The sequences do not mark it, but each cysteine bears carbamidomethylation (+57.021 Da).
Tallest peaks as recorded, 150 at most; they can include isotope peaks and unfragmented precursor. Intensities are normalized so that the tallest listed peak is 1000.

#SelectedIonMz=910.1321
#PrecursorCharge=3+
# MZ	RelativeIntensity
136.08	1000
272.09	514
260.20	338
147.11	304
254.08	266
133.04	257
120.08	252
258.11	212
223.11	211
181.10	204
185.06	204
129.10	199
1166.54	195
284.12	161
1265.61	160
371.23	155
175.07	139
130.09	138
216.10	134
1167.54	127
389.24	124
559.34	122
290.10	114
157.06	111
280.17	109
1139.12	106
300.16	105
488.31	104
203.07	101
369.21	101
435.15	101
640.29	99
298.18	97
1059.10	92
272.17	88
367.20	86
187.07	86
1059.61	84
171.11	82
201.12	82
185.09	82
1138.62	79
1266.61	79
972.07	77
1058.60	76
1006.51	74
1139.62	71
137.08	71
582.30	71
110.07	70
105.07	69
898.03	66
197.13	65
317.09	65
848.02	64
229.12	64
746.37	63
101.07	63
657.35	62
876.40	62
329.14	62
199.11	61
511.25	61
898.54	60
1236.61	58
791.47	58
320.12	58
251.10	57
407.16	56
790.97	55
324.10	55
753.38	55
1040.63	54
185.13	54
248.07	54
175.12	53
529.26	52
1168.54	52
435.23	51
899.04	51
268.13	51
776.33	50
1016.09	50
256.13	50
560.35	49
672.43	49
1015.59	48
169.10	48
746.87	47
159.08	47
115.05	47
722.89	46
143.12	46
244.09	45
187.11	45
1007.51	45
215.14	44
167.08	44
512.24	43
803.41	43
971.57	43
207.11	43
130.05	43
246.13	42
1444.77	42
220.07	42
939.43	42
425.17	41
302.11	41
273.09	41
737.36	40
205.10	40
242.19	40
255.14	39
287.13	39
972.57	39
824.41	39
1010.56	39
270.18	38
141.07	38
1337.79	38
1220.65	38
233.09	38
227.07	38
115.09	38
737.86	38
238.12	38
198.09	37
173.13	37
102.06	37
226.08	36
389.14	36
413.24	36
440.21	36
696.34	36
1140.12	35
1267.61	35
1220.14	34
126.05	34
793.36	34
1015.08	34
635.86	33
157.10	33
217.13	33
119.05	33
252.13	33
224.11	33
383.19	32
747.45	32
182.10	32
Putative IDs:
1) DSSYCSSFTISRPLSPSALIAVEIK [99%]
Formula: C120H194N30O40S; Calculated mass: 2727.3789 Da; Intensity explained: 60%; Stretches of unproven order: D1-S2, T9-I10, P13-S15, P16-L19
Annotation:
  102.06 Imm-E
  120.08 Imm-F
  129.10 y(1)-H2O
  130.09 y(1)-NH3
  133.04 Imm-C(cam)
  136.08 Imm-Y
  137.08 Imm-Y M+1
  141.07 int(SA-H2O)
  143.12 int(AV-CO)
  147.11 y(1)
  157.10 int(SP-CO)
  159.08 int(SA)
  167.08 int(SP-H2O)
  171.11 int(AV)
  173.13 int(IS-CO)
  175.07 a(2)
  185.06 b(2)-H2O
  185.09 int(SP)
  185.13 int(AL)
  197.13 int(TI-H2O)
  201.12 int(IS)
  203.07 b(2)
  215.14 int(TI)
  220.07 int(CS-CO)
  223.11 int(SY-CO)
  224.11 int(SY-CO) M+1
  229.12 int(VE)
  233.09 int(SY-H2O)
  238.12 int(PSA-H2O)
  242.19 y(2)-H2O
  248.07 int(CS)
  251.10 int(SY)
  256.13 int(PSA)
  260.20 y(2)
  272.09 b(3)-H2O
  273.09 b(3)-H2O M+1
  280.17 int(PLS-H2O)
  290.10 b(3)
  298.18 int(PLS)
  300.16 int(AVE)
  324.10 int(YC)
  369.21 int(PSAL)
  371.23 y(3)-H2O
  389.24 y(3)
  413.24 int(IAVE)
  435.15 b(4)-H2O
  488.31 y(4)
  559.34 y(5)
  560.35 y(5) M+1
  672.43 y(6)
  747.45 y(14)++
  790.97 y(15)++
  791.47 y(15)++ M+1
  898.03 y(17)++
  898.54 y(17)++ M+1
  899.04 y(17)++ M+2
  971.57 y(18)++
  972.07 y(18)++ M+1
  972.57 y(18)++ M+2
  1015.08 y(19)++
  1015.59 y(19)++ M+1
  1016.09 y(19)++ M+2
  1040.63 y(10)
  1058.60 y(20)++
  1059.10 y(20)++ M+1
  1059.61 y(20)++ M+2
  1138.62 y(21)++
  1139.12 y(21)++ M+1
  1139.62 y(21)++ M+2
  1140.12 y(21)++ M+3
  1220.14 y(22)++
  1220.65 y(22)++ M+1
  1337.79 y(13)

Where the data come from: Material from Rattus norvegicus was analysed. Conditions of this sample: method: nanoLC-MS/MS, data-dependent acquisition, label-free. The digesting enzyme was trypsin.